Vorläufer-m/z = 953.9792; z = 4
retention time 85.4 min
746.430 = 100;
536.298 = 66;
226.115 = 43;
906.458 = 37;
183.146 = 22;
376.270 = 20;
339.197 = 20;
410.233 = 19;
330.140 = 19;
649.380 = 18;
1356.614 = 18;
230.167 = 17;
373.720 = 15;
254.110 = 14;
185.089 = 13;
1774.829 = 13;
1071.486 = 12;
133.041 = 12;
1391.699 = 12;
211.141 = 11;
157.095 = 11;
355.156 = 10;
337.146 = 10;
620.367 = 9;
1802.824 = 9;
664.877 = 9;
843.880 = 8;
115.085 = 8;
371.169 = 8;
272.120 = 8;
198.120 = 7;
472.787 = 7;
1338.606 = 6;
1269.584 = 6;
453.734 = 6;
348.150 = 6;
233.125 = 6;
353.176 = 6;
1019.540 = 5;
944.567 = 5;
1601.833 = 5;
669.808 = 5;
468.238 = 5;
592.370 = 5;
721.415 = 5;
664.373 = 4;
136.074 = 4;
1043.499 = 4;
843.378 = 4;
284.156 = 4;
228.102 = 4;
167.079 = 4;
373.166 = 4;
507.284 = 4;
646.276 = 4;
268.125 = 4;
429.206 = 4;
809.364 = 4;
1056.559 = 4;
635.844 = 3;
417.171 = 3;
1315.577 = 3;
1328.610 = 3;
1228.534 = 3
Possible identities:
1. SPSVSPDRGSTPTSPYSVPQIAPLPSSTLC(cam)PIC(cam)K(tmt), probability 0.90
Modified residues: carbamidomethylation on C30, carbamidomethylation on C33 and a TMT 6/10/11-plex tag on K34 | Elemental formula: C163[13C]4H271N42[15N]O54S2 | Monoisotopic mass: 3811.9328 Da | Bonds covered: 14 of 33 | Protein: Protein bassoon (Bsn, O88737) | Protein positions: 138-171 | Species: Mus musculus | Neutral mass: 3811.888 Da
What each peak is:
376.270: y1
536.298: y2
649.380: y3
746.430: y4
373.720: y4^2
906.458: y5
453.734: y5^2
1019.540: y6
1391.699: y10
1601.833: y12
185.089: b2
272.120: b3
1071.486: b11
1269.584: b13
1356.614: b14
1802.824: b18
167.079: b2-H2O
254.110: b3-H2O
353.176: b4-H2O
809.364: b8-NH3
1338.606: b14-H2O
669.808: b14-H2O^2
843.378: b17-H2O^2
157.095: a2
1043.499: a11
1774.829: a18
183.146: PL-CO internal
198.120: PQ-CO internal
211.141: PL internal
226.115: PQ internal
284.156: PSV internal
330.140: SPY-H2O internal
339.197: PQI internal
348.150: SPY internal
371.169: LC(cam)P internal
373.166: PSST internal
410.233: PQIA internal
468.238: PSVSP internal
507.284: PQIAP internal
620.367: PQIAPL internal
646.276: PSSTLC(cam) internal
133.041: Imm-C(cam)
136.074: Imm-Y
230.167: tag ion
843.880: b17-H2O^2 13C

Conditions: Sample origin: Mus musculus. Sample details: run type: fraction series; material: striatum; mixed conditions: vehicle + L-dopa and sitagliptin + L-dopa; fraction: fraction 09. Protease: trypsin. Note that the data were acquired on Orbitrap Exploris 240 with HCD fragmentation.